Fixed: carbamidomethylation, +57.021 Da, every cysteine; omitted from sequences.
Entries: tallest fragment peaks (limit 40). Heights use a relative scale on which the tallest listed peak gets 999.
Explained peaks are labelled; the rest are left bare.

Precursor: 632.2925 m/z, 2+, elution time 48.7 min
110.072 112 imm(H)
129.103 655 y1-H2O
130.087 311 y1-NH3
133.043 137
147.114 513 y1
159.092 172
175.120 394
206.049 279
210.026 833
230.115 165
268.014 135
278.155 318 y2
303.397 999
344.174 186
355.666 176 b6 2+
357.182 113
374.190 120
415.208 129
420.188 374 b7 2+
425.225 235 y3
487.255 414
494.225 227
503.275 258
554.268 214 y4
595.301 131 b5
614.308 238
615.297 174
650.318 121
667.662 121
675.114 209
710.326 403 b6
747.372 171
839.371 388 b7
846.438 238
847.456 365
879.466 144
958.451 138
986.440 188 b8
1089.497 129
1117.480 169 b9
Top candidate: RATEHDEFMK, 90%
Molecular formula: C53H82N16O18S | Precursor error: -0.7 ppm | Intensity explained: 39% | Backbone bonds with an ion: 5 of 9 | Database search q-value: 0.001 | Protein: Small ribosomal subunit protein uS9m (mRpS9, Q8SXF0) | Location: 65-74 | Precursor neutral mass: 1262.570 Da | Order not fixed by the main ion series: R1-H5

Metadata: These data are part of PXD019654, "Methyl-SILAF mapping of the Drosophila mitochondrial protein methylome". The sample derives from Drosophila melanogaster. Enzymatic digestion was performed using trypsin. Fragmentation mode: HCD.